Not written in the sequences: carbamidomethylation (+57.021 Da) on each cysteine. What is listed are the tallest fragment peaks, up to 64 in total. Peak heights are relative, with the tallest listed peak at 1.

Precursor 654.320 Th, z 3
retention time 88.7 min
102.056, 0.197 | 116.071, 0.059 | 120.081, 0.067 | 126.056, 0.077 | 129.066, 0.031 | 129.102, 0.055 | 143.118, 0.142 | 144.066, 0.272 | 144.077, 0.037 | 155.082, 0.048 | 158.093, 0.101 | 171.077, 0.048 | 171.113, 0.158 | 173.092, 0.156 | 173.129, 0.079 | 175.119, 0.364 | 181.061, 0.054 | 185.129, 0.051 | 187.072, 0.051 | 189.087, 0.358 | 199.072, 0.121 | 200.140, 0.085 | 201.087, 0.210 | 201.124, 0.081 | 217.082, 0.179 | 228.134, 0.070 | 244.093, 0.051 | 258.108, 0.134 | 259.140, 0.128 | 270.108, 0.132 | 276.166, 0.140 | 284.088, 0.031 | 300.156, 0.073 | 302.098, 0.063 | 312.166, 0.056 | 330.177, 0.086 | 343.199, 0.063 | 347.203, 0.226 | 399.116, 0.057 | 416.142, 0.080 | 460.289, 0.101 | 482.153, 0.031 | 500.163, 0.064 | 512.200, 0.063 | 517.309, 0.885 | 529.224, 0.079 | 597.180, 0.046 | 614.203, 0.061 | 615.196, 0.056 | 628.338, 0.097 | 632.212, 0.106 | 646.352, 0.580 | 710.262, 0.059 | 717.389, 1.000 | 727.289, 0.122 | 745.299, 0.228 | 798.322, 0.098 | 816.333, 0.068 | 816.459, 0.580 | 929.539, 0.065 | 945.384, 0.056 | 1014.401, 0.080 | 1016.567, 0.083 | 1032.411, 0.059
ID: DTN[Deamidated]GENIAESLVAEGLATR
Estimated probability: 90%
Alternative assignments: DTNGEN[Deamidated]IAESLVAEGLATR, probability 10%
Modified residues: deamidation on N3
Cleavages seen: 14 of 18
Precursor neutral mass: 1959.938 Da
Order not fixed by the main ion series: D1-T2, N3-N6
Ions assigned for the first candidate: 717.389 is y7, 517.309 is y5, 816.459 is y8, 646.352 is y6, 175.119 is y1, 189.087 is a2, 745.299 is b7, 347.203 is y3, 201.087 is internal-AE, 102.056 is imm E, 217.082 is b2, 171.113 is internal-VA, 173.092 is internal-AT, 143.118 is internal-VA-CO, 276.166 is y2, 258.108 is internal-AEG, 259.140 is y2-NH3, 727.289 is b7-H2O, 199.072 is b2-H2O, 632.212 is b6, 158.093 is y1-NH3, 460.289 is y4, 798.322 is b8-H2O, 628.338 is y6-H2O, 330.177 is y3-NH3, 200.140 is internal-NI-CO, 1016.567 is y10, 201.124 is internal-SL, 416.142 is internal-N[Deamidated]GEN, 1014.401 is b10-H2O, 173.129 is internal-SL-CO, 300.156 is internal-VAE, 228.134 is internal-NI, 816.333 is b8, 929.539 is y9, 500.163 is b5-H2O, 302.098 is internal-N[Deamidated]GE, 343.199 is internal-GLAT, 614.203 is b6-H2O, 1032.411 is b10, 945.384 is b9, 185.129 is internal-IA, 187.072 is internal-GE, 244.093 is internal-EN, 155.082 is internal-AT-H2O, 284.088 is internal-N[Deamidated]GE-H2O

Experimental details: The sample was sourced from Homo sapiens. Sample details: strain: SW480; material: cells; health: colon carcinoma; treatment: KP1339; extract: cytoplasmic fraction; method: Q Exactive shotgun proteomics. The enzyme used for digestion was trypsin. Fragmentation: HCD.